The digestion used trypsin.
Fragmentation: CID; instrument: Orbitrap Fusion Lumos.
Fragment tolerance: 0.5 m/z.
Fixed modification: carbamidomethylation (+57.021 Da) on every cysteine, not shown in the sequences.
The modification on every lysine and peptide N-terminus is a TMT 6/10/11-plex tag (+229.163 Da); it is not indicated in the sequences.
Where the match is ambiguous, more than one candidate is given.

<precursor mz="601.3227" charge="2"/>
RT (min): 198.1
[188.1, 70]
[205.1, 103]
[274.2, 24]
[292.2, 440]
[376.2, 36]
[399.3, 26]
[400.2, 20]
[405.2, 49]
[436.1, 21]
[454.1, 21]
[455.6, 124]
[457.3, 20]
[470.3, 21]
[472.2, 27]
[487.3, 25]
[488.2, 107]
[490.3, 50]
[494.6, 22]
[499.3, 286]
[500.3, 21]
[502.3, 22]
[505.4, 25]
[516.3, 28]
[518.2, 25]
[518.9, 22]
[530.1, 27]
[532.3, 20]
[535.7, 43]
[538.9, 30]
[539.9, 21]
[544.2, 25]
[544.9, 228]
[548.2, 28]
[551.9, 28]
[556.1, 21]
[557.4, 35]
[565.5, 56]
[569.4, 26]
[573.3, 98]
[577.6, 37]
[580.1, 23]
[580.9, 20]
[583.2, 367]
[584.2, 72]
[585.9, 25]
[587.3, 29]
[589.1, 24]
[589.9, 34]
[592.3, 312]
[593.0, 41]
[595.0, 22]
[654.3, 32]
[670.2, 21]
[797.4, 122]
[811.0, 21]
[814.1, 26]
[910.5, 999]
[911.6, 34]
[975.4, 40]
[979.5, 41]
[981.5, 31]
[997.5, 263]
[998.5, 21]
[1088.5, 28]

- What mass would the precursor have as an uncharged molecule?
  Neutral mass = 2 × (m/z − 1.00728) = 1200.631 Da.

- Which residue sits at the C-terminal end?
  Tryptophan (W)

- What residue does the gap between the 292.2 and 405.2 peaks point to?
  The gap is 113.0, which matches leucine or isoleucine (L/I), residue mass 113.1.

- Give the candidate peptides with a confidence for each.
  * GLGGPDAISW (prob. 99%)

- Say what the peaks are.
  {"b8": 910.5, "y2": 292.2, "precursor-H2O++": 592.3, "b9": 997.5, "b7": 797.4, "y1": 205.1, "y5-H2O": 573.3, "y3": 405.2, "b9-H2O": 979.5, "b8 isotope": 911.6, "y2-H2O": 274.2, "b9 isotope": 998.5, "b3": 457.3}

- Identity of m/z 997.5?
  The ion b9 gives the peak at m/z 997.5; it corresponds to the first 9 residues (GLGGPDAIS), charge 1+.